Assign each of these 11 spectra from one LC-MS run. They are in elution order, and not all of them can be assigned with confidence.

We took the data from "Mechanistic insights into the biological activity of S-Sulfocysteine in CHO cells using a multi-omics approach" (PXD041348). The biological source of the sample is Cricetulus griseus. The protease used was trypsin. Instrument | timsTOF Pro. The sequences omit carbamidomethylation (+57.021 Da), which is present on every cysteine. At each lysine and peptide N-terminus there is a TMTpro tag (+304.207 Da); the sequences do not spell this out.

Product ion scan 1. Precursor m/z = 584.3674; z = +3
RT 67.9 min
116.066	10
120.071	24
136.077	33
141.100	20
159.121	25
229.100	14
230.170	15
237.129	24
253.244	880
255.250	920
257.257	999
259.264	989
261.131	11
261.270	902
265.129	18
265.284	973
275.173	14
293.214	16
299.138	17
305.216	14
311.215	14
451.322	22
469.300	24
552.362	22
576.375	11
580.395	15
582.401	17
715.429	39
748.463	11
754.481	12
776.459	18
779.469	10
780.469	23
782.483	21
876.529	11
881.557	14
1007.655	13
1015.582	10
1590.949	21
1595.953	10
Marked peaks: 451.322 y1; 552.362 y2; 715.429 y3; 469.300 b3^2; 136.077 immonium Y; 305.216 intact tag
Rank 1: KAEVYTK
Estimated confidence: 0.90
Could also be: none in contention
PTMs: only the fixed ones; Intensity explained: 2%

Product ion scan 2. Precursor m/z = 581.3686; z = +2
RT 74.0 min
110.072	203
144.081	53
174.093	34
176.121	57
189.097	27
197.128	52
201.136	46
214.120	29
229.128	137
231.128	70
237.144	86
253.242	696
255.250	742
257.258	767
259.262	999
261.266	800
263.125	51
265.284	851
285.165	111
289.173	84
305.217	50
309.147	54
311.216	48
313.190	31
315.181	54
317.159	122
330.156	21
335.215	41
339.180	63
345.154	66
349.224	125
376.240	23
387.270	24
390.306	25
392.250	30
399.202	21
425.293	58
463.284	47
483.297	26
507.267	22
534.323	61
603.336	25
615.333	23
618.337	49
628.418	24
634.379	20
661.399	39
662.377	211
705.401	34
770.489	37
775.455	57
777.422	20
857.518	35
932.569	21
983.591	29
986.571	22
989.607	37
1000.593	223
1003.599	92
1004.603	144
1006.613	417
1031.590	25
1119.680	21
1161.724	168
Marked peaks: 387.270 y3; 628.418 y5; 770.489 y7; 392.250 b1; 463.284 b2; 534.323 b3; 662.377 b4; 775.455 b5; 857.518 b6-NH3; 1161.724 prec; 305.217 intact tag
Rank 1: SAAQIVIR
Estimated confidence: 0.90
Could also be: none in contention
PTMs: only the fixed ones; Intensity explained: 9%

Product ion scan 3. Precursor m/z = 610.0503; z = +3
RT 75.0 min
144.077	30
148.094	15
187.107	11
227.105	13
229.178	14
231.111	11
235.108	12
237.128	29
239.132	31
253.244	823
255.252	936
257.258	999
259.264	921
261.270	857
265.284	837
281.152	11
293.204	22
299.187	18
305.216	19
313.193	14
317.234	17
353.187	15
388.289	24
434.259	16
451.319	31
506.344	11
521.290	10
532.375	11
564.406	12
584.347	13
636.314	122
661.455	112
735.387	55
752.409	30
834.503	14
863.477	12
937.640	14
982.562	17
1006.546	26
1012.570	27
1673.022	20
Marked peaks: 451.319 y1; 564.406 y2; 661.455 y3; 434.259 b1; 521.290 b2; 636.314 b3; 735.387 b4; 584.347 b5^2; 305.216 intact tag
Rank 1: ESDVKPLK
Estimated confidence: 0.90
Could also be: none in contention
PTMs: only the fixed ones; Intensity explained: 6%; From protein: Delta(14)-sterol reductase LBR (Lbr, G3GRA0)

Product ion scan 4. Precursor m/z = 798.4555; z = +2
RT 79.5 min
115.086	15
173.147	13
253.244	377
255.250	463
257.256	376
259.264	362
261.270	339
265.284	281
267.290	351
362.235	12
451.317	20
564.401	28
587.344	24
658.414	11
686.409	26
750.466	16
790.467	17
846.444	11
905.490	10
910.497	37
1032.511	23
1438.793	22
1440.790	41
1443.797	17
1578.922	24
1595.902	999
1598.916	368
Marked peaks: 451.317 y1; 564.401 y2; 750.466 y4; 910.497 y5; 362.235 b1; 587.344 b3; 686.409 b4; 846.444 b5; 1032.511 b7; 658.414 a4; 1595.902 prec
Rank 1: GPQVCGELK
Estimated confidence: 0.90
Could also be: none in contention
PTMs: only the fixed ones; Intensity explained: 28%

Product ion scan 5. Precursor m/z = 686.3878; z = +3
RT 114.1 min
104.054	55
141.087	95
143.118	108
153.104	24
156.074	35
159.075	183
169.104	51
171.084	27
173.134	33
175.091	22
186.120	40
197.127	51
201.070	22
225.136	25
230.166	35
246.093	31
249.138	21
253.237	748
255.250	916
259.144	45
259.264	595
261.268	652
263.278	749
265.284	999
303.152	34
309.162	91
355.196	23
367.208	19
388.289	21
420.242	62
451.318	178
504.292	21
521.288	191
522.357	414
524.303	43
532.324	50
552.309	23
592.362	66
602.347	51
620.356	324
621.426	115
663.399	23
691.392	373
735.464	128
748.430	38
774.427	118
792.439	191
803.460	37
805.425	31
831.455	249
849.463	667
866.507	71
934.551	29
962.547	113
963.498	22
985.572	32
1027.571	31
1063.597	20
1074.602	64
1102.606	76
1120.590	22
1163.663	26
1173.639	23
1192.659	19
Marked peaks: 451.318 y1; 522.357 y2; 621.426 y3; 735.464 y4; 866.507 y5; 420.242 b1; 521.288 b2; 620.356 b3; 691.392 b4; 792.439 b5; 849.463 b6; 962.547 b7; 1063.597 b8; 602.347 b3-H2O; 774.427 b5-H2O; 831.455 b6-H2O; 1102.606 b9-H2O; 1173.639 b10-H2O; 592.362 a3; 663.399 a4; 934.551 a7; 104.054 immonium M
Rank 1: DTVATGLTGAMNVAK
Estimated confidence: 0.99
Could also be: none in contention
PTMs: only the fixed ones; Intensity explained: 36%; From protein: Perilipin-4 (Plin4, A0A3L7HKZ8)

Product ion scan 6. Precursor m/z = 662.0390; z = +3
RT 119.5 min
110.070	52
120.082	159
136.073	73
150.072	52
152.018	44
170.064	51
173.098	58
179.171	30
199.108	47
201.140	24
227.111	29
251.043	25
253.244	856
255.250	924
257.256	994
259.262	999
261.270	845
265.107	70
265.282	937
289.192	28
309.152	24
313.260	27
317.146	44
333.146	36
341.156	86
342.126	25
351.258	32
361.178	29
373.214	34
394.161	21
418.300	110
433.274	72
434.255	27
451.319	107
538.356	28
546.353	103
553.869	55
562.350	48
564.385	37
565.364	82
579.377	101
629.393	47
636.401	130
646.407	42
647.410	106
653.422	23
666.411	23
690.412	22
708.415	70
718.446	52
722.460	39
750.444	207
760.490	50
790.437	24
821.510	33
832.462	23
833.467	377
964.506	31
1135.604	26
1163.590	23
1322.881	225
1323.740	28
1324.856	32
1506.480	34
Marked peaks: 451.319 y1; 579.377 y2; 708.415 y3; 821.510 y4; 433.274 b1; 546.353 b2; 647.410 b3; 718.446 b4; 833.467 b5; 964.506 b6; 1163.590 b8; 562.350 y2-NH3; 690.412 y3-H2O; 629.393 b3-H2O; 1135.604 a8
Rank 1: QLTADMQALEQK
Estimated confidence: 0.90
Could also be: none in contention
PTMs: only the fixed ones; Intensity explained: 13%

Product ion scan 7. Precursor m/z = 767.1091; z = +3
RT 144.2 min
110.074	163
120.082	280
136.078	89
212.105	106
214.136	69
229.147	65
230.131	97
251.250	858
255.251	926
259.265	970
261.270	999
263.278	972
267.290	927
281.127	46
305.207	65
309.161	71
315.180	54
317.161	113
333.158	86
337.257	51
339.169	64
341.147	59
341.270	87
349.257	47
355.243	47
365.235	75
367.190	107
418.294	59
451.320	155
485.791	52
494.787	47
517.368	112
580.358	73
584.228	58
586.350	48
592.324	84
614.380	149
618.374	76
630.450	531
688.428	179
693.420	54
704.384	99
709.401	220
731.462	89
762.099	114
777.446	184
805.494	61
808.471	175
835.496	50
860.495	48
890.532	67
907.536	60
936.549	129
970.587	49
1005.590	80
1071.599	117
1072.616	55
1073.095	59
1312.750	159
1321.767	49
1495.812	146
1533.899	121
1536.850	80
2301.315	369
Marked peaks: 451.320 y1; 580.358 y2; 709.401 y3; 808.471 y4; 907.536 y5; 517.368 b2; 688.428 b4; 835.496 b5; 936.549 b6; 120.082 immonium F
Rank 1: VIGNFTSQLQVVEEK
Estimated confidence: 0.90
Could also be: none in contention
PTMs: only the fixed ones; Intensity explained: 12%

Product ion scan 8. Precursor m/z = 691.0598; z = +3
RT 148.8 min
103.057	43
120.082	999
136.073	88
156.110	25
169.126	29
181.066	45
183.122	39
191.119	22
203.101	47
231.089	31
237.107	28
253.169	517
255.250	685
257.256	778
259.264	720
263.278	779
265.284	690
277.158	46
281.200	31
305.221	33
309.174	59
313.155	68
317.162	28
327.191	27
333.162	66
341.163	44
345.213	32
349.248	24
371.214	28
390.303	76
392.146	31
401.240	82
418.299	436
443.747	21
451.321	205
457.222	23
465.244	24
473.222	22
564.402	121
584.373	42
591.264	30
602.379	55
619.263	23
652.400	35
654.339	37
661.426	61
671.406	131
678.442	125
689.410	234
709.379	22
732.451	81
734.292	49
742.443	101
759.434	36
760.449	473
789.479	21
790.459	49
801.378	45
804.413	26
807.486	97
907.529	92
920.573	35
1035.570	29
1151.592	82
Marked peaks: 451.321 y1; 564.402 y2; 678.442 y3; 807.486 y4; 920.573 y5; 418.299 b1; 602.379 b3; 689.410 b4; 760.449 b5; 907.529 b6; 1151.592 b8; 661.426 y3-NH3; 789.479 y4-H2O; 790.459 y4-NH3; 584.373 b3-H2O; 671.406 b4-H2O; 742.443 b5-H2O; 390.303 a1; 732.451 a5; 392.146 int(FED); 120.082 immonium F
Rank 1: IPSSAFEDLENLK
Estimated confidence: 0.99
Could also be: none in contention
PTMs: only the fixed ones; Intensity explained: 39%; From protein: Peroxidasin (Pxdn, G3HBI1)

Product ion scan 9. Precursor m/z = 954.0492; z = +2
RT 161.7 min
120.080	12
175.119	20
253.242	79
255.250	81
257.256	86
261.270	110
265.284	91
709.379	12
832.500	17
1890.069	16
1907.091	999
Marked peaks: 175.119 y1; 832.500 y7; 1907.091 prec; 120.080 immonium F
Rank 1: DLTLVNDQLLGFVR
Estimated confidence: 0.60
Could also be: none in contention

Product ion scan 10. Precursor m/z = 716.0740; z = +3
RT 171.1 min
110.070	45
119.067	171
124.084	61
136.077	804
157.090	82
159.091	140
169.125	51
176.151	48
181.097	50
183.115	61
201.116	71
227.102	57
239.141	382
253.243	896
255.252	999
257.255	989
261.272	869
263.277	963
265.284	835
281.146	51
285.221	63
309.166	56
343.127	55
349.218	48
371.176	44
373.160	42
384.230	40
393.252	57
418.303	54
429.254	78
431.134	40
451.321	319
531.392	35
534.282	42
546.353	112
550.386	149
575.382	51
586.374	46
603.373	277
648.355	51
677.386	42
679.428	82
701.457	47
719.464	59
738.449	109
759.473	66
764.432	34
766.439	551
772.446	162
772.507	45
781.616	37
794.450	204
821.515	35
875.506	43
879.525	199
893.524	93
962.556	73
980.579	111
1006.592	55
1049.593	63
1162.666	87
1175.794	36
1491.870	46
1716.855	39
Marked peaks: 451.321 y1; 550.386 y2; 679.428 y3; 794.450 y4; 893.524 y5; 1006.592 y6; 418.303 b1; 603.373 b3; 766.439 b4; 879.525 b5; 980.579 b6; 875.506 y5-H2O; 962.556 b6-H2O; 575.382 a3; 738.449 a4; 136.077 immonium Y
Rank 1: IGQYLTCLVDEVK
Estimated confidence: 0.99
Could also be: none in contention
PTMs: only the fixed ones; Intensity explained: 27%

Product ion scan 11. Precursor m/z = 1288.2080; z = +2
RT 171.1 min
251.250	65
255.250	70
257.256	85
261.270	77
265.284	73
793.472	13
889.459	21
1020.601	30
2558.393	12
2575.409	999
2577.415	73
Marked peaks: 889.459 y8; 793.472 b4; 1020.601 b6; 2575.409 prec
Rank 1: LLFDQVPLVEIDGMPLTQSR
Estimated confidence: 0.60
Could also be: none in contention